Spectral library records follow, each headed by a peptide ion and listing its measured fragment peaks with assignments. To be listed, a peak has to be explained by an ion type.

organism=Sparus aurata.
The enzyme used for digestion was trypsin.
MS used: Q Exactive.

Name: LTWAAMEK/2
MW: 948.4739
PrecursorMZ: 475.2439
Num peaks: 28
74.060 9 imm. T
84.045 7 imm. E-H2O
84.081 14 imm. K-NH3
86.097 100 imm. L/I
102.055 7 imm. E
104.053 6 imm. M
129.102 20 y1-H2O
130.086 8 y1-NH3
147.112 15 y1
159.091 22 imm. W
187.143 30 a2
197.127 2 b2-H2O
215.138 14 b2
258.123 4 internal WA
258.143 6 y2-H2O
260.138 4 internal TW-CO
261.089 2 internal ME
270.122 2 internal TW-H2O
274.120 2 internal AAM
276.154 7 y2
288.133 3 internal TW
329.159 7 internal WAA
359.663 5 y6-NH3(2+)
407.193 7 y3
478.230 11 y4
549.267 15 y5
735.345 15 y6
836.391 5 y7
Confidence: 0.99